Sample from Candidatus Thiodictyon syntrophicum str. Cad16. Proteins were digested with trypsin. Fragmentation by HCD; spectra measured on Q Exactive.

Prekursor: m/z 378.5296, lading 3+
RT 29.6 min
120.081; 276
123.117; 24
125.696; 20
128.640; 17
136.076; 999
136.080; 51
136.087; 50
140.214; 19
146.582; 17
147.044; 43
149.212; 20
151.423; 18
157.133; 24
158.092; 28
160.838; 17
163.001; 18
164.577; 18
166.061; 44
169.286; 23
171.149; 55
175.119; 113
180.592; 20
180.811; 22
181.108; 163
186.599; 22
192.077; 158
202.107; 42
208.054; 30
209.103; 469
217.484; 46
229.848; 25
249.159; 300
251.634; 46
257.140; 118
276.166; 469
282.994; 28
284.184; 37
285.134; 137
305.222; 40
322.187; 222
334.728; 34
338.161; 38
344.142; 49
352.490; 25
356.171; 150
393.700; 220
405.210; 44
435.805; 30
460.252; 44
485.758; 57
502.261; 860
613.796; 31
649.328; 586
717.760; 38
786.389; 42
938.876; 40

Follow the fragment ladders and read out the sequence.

Precursor: m/z 378.5296; charge: 3+; neutral mass: 1132.567 Da.

y series, C-terminal end first, starting from the mass of water plus a proton (19.018):
y1 175.119: +156.101 = R
y2 276.166: +101.047 = T
y3 405.210: +129.044 = E
y4 502.261: +97.051 = P
y5 649.328: +147.067 = F
y6 786.389: +137.061 = H
Last y ion to MH+: 347.19 = a gap (residues unknown)

Together the steps give <347.19>HFPETR, with each open stretch written as its mass.

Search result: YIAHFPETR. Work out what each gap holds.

347.19: YIA, 347.185 by calculation
Total: 1132.567 Da calculated, 1132.567 Da from the precursor.

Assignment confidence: 0.99
Labelled peaks: 175.119 y1; 276.166 y2; 405.210 y3; 502.261 y4; 251.634 y4²⁺; 649.328 y5; 786.389 y6; 393.700 y6²⁺; 485.758 y8²⁺; 158.092 y1-NH3; 249.159 a2; 181.108 internal-AH-CO; 209.103 internal-AH; 257.140 internal-HF-CO; 285.134 internal-HF; 322.187 internal-IAH; 356.171 internal-AHF; 120.081 F immonium; 136.076 Y immonium